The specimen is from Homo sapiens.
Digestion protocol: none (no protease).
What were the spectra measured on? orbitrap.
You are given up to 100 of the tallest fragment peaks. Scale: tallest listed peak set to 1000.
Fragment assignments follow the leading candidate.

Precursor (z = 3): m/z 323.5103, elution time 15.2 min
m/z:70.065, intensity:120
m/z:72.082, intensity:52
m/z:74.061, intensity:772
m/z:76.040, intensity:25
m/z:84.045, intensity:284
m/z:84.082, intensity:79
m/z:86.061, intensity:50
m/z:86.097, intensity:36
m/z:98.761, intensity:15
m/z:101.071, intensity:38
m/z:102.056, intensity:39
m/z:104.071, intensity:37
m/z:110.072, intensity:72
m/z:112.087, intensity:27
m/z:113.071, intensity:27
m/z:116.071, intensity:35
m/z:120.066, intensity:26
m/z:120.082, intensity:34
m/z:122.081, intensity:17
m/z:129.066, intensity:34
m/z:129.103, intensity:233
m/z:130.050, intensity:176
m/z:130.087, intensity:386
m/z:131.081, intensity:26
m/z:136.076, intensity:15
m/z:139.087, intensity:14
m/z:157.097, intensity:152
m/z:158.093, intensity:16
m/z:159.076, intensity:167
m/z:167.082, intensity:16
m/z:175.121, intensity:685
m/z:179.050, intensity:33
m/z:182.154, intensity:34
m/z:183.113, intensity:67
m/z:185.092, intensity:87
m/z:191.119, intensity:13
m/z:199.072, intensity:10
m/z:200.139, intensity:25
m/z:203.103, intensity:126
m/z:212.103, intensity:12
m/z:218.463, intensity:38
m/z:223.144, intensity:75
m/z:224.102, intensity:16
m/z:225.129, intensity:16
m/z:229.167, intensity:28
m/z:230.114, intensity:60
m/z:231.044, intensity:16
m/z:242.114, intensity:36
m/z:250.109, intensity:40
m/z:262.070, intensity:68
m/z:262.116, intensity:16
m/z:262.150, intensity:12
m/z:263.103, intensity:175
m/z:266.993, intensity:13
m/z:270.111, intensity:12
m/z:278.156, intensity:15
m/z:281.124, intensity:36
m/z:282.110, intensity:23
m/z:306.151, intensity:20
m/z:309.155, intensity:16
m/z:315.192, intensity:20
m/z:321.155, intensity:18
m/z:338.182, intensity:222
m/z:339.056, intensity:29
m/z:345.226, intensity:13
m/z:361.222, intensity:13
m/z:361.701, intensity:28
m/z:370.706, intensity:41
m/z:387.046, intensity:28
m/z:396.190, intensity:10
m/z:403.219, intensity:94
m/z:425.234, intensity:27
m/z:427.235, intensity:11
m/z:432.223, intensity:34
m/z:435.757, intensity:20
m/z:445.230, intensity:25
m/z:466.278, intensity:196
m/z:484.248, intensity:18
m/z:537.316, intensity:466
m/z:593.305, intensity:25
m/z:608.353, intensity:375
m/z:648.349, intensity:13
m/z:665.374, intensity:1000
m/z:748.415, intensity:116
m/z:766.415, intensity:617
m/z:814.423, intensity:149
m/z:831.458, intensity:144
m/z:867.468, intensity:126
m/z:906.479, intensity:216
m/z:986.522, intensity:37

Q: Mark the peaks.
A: 175.121 y1+; 338.182 y2+; 466.278 y3+; 537.316 y4+; 608.353 y5+; 665.374 y6+; 766.415 y7+; 867.468 y8+; 203.103 b2+; 158.093 y1-NH3+; 321.155 y2-NH3+; 225.129 y3-NH3++; 648.349 y6-NH3+; 748.415 y7-H2O+; 425.234 y8-H2O++; 185.092 b2-H2O+; 74.061 a1+; 101.071 int GA-CO; 129.066 int GA; 131.081 int TG-CO; 159.076 int TG; 200.139 int AK; 212.103 int TGA-H2O; 230.114 int TGA; 84.082 Imm-K-NH3; 112.087 Imm-R-NH3; 136.076 Imm-Y

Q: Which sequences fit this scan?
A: TTTGAAKYR
Posterior probability: 0.99

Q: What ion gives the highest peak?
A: m/z 665.374 is labelled y6+, which refers to the last 6 residues (GAAKYR), charge 1+.

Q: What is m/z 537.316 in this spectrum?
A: That peak, m/z 537.316, is y4+: the last 4 residues (AKYR), charge 1+.